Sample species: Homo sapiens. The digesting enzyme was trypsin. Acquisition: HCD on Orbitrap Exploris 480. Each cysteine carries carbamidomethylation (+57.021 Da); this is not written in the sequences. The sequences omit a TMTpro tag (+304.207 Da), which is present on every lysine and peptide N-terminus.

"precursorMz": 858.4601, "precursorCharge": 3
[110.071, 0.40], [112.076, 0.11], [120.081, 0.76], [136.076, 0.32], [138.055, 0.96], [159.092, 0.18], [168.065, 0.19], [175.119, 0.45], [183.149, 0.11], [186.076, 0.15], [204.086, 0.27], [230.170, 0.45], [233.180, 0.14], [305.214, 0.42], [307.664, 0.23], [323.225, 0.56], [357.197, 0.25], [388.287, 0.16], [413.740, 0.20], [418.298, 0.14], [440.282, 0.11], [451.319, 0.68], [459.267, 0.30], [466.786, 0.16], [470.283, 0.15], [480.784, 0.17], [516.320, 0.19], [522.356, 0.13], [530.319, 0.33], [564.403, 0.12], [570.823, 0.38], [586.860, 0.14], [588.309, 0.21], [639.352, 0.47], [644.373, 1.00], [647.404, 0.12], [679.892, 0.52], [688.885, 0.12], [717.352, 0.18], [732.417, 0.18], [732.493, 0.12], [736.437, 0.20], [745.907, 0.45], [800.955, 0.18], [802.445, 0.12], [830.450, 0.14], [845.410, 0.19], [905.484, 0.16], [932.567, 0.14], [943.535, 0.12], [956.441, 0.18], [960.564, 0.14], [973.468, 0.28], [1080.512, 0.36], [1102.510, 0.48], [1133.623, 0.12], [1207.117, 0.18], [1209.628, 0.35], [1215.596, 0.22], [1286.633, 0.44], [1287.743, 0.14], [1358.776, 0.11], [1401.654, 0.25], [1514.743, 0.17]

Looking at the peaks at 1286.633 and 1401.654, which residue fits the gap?
The gap amounts to 115.021; the matching residue is aspartate (D) at residue mass 115.027.

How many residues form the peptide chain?
Length: 20 residues.

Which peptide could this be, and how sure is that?
RTPMGIVLDALEQQEEGINR (99%)

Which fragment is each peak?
{"y1": 175.119, "tag ion": 305.214, "y4": 459.267, "b6²⁺": 480.784, "b7²⁺": 530.319, "b8²⁺": 586.860, "y5": 588.309, "b9²⁺": 644.373, "b10²⁺": 679.892, "y6": 717.352, "b11²⁺": 736.437, "b12²⁺": 800.955, "b5-NH3": 830.450, "y7": 845.410, "a6": 932.567, "b6-NH3": 943.535, "y8-NH3": 956.441, "b6": 960.564, "y8": 973.468, "y9": 1102.510, "y10": 1215.596, "y11": 1286.633, "b9": 1287.743, "b10": 1358.776, "y12": 1401.654, "y13": 1514.743}

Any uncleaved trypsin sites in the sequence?
The count is 1, after R1.